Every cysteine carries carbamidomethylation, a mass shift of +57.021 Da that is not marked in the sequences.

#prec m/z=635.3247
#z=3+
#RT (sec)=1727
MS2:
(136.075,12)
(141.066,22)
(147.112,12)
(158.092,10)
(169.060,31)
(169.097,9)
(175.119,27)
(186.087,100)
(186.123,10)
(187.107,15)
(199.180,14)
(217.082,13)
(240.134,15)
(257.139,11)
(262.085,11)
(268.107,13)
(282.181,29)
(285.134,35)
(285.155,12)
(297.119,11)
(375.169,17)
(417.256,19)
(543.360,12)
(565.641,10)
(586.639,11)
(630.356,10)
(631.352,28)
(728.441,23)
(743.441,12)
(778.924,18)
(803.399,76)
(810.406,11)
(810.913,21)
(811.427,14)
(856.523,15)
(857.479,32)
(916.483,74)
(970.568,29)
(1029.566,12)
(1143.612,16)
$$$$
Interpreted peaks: {"175.119": "y1 +R", "417.256": "y3 +NK", "631.352": "y5 +VD", "803.399": "y7 +GD", "916.483": "y8 +I", "1029.566": "y9 +I", "1143.612": "y10 +N", "810.406": "y14(2+)", "186.087": "b2 +AN", "285.155": "b3 +V", "169.060": "b2-NH3", "158.092": "a2", "169.097": "int. VS-H2O", "187.107": "int. VS", "217.082": "int. SE", "262.085": "int. M[Oxidation]N", "375.169": "int. IM[Oxidation]N", "810.913": "y14(2+)+i"}
Proposed peptides: {"ANVSEIM[Oxidation]NIIGDVDNKR": 0.99}
Mods: oxidation on M7
Monoisotopic mass: 1902.9469 Da
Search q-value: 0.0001
From protein: Ribose-phosphate pyrophosphokinase (prs, A3DIQ0)
Position in protein: 203-219
Species: Acetivibrio thermocellus
Measured neutral mass: 1902.952 Da
Order not shown by the fragments: A1-N2, S4-M7, G11-D12, V13-D14, N15-K16

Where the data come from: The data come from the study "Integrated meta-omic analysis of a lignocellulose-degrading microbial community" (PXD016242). Sample conditions: organism: SEM1b microbial consortium (Ruminiclostridium thermocellum, Coprothermobacter proteolyticus, Methanothermobacter thermautotrophicus and others); material: cells from culture; medium: spruce cellulose medium; time: 13 h. Proteolysis was carried out with trypsin. Note that the data were acquired on Q Exactive with HCD fragmentation.